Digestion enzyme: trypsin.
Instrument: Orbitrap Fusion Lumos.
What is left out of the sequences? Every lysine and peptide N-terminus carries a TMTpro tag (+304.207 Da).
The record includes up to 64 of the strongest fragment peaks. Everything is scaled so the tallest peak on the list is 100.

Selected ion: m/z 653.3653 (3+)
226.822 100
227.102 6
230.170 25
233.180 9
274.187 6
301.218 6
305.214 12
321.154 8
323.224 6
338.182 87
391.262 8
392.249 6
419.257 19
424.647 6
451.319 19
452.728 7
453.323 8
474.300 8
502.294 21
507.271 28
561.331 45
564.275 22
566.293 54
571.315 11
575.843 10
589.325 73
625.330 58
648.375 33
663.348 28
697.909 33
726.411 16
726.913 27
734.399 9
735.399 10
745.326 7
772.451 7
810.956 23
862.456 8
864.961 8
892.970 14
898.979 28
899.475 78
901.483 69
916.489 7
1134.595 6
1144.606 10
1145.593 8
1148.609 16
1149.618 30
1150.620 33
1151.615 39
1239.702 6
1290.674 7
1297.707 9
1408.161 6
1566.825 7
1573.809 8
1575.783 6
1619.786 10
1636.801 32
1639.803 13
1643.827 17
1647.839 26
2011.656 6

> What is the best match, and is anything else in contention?
SDLGGKEVPEYR
Confidence: confident
Next best: none close

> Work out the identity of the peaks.
305.214 [intact tag] | 321.154 [y_2-NH3] | 338.182 [y_2] | 392.249 [b_1] | 507.271 [b_2] | 564.275 [y_4] | 648.375 [b_7++] | 663.348 [y_5] | 697.909 [b_8++] | 726.411 [y_10++] | 726.913 [y_10++ iso1] | 734.399 [b_5] | 810.956 [b_10++]

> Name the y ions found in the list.
y2, y4, y5 and y10.